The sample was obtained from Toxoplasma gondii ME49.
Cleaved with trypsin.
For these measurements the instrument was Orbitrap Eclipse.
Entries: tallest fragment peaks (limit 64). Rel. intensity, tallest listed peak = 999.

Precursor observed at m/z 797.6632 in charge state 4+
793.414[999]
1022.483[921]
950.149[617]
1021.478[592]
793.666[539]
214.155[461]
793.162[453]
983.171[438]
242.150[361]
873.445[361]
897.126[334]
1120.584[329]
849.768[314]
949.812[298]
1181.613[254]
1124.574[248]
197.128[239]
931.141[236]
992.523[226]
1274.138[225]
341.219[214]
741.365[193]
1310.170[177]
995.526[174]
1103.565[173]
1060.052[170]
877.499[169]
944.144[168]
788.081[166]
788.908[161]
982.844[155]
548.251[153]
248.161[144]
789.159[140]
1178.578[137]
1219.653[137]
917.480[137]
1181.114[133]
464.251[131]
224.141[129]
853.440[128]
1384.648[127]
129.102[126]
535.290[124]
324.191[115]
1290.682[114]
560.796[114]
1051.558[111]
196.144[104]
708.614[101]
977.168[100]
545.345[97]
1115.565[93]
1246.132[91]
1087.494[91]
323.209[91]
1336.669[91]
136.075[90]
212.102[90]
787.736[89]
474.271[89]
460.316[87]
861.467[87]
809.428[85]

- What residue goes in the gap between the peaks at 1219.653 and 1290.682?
  The match is alanine (A): gap 71.029, residue mass 71.037.

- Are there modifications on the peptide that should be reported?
  Modifications to report: none.

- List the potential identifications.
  {"QLVGTAAGEIEEGVKADTQAVQDSSKDVLTK": "very strong, 99%"}

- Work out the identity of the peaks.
  248.161,y2
460.316,y4
877.499,y8
992.523,y9
1120.584,y10
560.796,y10++
1219.653,y11
1290.682,y12
853.440,y16++
917.480,y17++
995.526,y19++
1060.052,y20++
1124.574,y21++
1181.114,y22++
787.736,y22+++
1274.138,y24++
849.768,y24+++
873.445,y25+++
897.126,y26+++
949.812,y28+++
982.844,y29+++
242.150,b2
341.219,b3
129.102,y1-H2O
1103.565,y10-NH3
1115.565,y21-H2O++
224.141,b2-H2O
323.209,b3-H2O
324.191,b3-NH3
1336.669,b14-H2O
214.155,a2
793.162,prec-H2O++++
793.414,prec-NH3++++
793.666,prec-NH3++++ isotope
950.149,y28+++ isotope
983.171,y29+++ isotope
1181.613,y22++ isotope